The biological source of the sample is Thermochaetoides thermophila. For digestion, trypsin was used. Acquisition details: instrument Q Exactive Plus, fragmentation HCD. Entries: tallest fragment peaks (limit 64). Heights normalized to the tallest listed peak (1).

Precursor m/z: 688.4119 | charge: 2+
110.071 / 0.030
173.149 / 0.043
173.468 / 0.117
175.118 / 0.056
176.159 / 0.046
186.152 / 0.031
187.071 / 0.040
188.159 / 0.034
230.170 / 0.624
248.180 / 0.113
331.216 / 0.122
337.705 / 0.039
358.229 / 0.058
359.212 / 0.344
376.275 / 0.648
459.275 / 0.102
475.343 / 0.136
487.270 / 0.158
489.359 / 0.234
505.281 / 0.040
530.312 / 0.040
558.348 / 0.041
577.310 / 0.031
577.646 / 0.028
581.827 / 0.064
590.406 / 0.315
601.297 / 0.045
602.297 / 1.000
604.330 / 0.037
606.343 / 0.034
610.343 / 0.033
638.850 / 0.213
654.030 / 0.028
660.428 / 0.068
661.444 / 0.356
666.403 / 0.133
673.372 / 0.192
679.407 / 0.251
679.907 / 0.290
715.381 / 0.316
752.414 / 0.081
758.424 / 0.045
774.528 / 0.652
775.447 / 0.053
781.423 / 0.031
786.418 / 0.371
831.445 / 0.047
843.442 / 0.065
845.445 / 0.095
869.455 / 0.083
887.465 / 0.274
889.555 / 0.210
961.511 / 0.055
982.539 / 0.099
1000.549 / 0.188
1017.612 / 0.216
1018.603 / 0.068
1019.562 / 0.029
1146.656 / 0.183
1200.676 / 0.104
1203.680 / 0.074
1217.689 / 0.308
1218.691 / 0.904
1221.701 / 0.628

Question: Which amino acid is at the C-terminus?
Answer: The residue is lysine (K).

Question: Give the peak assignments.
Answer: 376.275 -> y1 +K(+229.16), 489.359 -> y2 +L, 590.406 -> y3 +T, 661.444 -> y4 +A, 774.528 -> y5 +L, 889.555 -> y6 +D, 1017.612 -> y7 +Q, 359.212 -> b1 +(+229.16)-E, 487.270 -> b2 +Q, 602.297 -> b3 +D, 715.381 -> b4 +L, 786.418 -> b5 +A, 887.465 -> b6 +T, 1000.549 -> b7 +L, 869.455 -> b6-H2O, 982.539 -> b7-H2O, 331.216 -> a1, 459.275 -> a2, 758.424 -> a5, 679.407 -> parent-H2O²⁺, 230.170 -> whole tag, 679.907 -> parent-H2O²⁺+i

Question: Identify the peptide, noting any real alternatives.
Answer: (+229.16)-EQDLATLK(+229.16)
ID confidence: high

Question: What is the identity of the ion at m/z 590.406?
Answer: The identity of the m/z 590.406 peak is y3: the last 3 residues (TLK), charge 1+.